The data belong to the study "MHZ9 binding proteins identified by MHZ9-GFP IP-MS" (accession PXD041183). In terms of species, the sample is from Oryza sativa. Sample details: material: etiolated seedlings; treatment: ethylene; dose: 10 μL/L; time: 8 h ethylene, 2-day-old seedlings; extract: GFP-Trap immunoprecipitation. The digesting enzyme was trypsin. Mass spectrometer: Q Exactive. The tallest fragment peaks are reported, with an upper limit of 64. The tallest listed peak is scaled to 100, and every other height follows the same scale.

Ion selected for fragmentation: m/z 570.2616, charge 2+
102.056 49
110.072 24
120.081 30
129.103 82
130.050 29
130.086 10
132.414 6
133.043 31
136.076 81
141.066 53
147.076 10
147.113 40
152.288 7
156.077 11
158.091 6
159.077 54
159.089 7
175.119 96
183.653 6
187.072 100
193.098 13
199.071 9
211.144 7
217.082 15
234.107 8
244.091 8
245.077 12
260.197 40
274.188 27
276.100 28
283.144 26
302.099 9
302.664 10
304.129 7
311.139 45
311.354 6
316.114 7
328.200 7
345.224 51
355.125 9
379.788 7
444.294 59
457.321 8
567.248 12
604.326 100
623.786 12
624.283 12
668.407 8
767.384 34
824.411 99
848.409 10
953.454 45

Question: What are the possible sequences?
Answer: ADEGYC(cam)VAVR, probability 99%

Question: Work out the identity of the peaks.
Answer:
y5: 604.326
b2: 187.072
y7: 824.411
y1: 175.119
imm(Y): 136.076
y4: 444.294
a2: 159.077
y3: 345.224
imm(E): 102.056
y8: 953.454
y6: 767.384
imm(C(cam)): 133.043
y2: 274.188
int(DE-CO): 217.082
int(DE): 245.077
y5^2+: 302.664
int(DEG): 302.099
b4-H2O: 355.125
b3: 316.114
y3-NH3: 328.200
y1-NH3: 158.091

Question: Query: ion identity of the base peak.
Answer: It is y5 at m/z 604.326: the last 5 residues (CVAVR), charge 1+.